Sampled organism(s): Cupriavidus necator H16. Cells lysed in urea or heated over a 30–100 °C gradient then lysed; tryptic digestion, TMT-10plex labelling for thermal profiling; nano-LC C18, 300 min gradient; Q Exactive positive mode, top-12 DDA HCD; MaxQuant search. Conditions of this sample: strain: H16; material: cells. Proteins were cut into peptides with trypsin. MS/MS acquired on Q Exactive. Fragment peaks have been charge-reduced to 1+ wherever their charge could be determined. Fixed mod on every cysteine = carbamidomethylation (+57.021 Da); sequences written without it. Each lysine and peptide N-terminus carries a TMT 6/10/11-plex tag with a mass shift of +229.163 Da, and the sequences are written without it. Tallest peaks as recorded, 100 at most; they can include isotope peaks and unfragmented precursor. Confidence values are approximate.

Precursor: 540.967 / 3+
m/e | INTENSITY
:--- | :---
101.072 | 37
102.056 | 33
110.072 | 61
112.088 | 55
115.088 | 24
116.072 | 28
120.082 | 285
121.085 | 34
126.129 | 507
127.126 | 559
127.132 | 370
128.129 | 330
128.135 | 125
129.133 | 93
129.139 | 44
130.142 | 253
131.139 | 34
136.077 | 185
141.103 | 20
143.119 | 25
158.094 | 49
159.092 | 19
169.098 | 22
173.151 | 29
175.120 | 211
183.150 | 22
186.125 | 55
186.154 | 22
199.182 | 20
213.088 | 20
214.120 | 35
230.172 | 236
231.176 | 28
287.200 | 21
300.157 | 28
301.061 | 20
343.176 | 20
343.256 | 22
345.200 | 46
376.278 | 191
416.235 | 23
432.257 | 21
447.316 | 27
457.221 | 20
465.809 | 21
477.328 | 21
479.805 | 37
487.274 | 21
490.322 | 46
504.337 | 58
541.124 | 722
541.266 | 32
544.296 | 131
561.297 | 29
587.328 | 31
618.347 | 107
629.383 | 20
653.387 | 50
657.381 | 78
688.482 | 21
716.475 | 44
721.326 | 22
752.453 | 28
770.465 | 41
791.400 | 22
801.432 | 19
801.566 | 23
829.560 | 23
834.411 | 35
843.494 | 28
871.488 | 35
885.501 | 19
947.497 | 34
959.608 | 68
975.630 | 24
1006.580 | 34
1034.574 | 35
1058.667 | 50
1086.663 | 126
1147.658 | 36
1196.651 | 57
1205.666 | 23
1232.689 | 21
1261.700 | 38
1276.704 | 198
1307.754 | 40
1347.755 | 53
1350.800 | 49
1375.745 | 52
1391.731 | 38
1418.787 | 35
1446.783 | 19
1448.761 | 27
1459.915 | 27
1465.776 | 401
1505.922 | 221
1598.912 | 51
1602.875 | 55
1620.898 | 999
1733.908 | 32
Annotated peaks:
mz,ion
175.12,y1 +R
587.33,y5
1205.67,y11
1276.70,y12 +A
345.20,b1 +D
416.24,b2 +A
487.27,b3 +A
544.30,b4 +G
657.38,b5 +I
770.47,b6 +L
1034.57,b8 +LE(+21.98)
1147.66,b9 +I
1261.70,b10 +N
1375.75,b11 +N
1446.78,b12 +A
158.09,y1-NH3
343.18,y3-NH3
457.22,y4-NH3
721.33,y6-NH3
834.41,y7-NH3
947.50,y8-NH3
752.45,b6-H2O
629.38,a5
1006.58,a8
1347.76,a11
1418.79,a12
1620.90,precursor
112.09,immonium R-NH3
230.17,tag ion
126.13,tag reporter
127.13,tag reporter
127.13,tag reporter
128.13,tag reporter
128.14,tag reporter
129.13,tag reporter
129.14,tag reporter
130.14,tag reporter
131.14,tag reporter
231.18,tag ion iso1
Call: DAAGILLEINNAR and a sodium ion in place of a proton (+21.982 Da), position not fixed by the fragments
Confidence: fairly confident, 90%